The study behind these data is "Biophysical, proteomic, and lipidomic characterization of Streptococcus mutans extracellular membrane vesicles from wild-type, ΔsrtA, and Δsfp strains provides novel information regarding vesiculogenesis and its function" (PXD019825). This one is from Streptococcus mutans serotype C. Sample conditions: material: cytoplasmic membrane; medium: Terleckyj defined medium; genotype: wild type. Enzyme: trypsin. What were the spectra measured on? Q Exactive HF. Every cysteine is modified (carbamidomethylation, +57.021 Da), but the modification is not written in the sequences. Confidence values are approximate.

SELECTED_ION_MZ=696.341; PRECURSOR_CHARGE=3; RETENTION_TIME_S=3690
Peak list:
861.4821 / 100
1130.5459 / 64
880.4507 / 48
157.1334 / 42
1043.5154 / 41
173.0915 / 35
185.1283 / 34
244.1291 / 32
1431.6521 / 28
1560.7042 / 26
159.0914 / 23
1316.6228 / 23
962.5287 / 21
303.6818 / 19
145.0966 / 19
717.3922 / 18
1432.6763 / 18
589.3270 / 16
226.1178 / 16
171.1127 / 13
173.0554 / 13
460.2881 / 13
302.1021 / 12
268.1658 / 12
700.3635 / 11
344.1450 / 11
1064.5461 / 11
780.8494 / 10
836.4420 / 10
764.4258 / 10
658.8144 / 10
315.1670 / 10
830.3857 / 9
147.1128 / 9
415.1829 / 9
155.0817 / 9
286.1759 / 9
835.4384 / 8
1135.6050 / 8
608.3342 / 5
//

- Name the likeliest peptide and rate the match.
  LATAAVEDWSYYQENAKK (secure)

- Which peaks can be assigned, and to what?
  int. AT-CO (145.0966) | y1+ (147.1128) | int. AT-H2O (155.0817) | a2+ (157.1334) | imm. W (159.0914) | int. AV (171.1127) | int. AT (173.0915) | b2+ (185.1283) | int. ATA-H2O (226.1178) | int. ATA (244.1291) | b3-H2O+ (268.1658) | b3+ (286.1759) | int. ATAA (315.1670) | int. VED (344.1450) | int. AVED (415.1829) | y4+ (460.2881) | y5+ (589.3270) | y10++ (658.8144) | y6-NH3+ (700.3635) | y6+ (717.3922) | y12++ (780.8494) | y13++ (830.3857) | y7+ (880.4507) | y8+ (1043.5154) | y9+ (1130.5459) | y10+ (1316.6228) | y11+ (1431.6521) | y12+ (1560.7042)

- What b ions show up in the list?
  b2 and b3.

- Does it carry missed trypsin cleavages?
  Cleavage did not occur after K17; the total is 1.

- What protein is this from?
  Histidinol-phosphate aminotransferase (hisC, Q8DTQ4), residues 247 to 264.

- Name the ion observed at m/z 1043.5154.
  The m/z 1043.5154 peak is y8+, meaning the last 8 residues (YYQENAKK), charge 1+.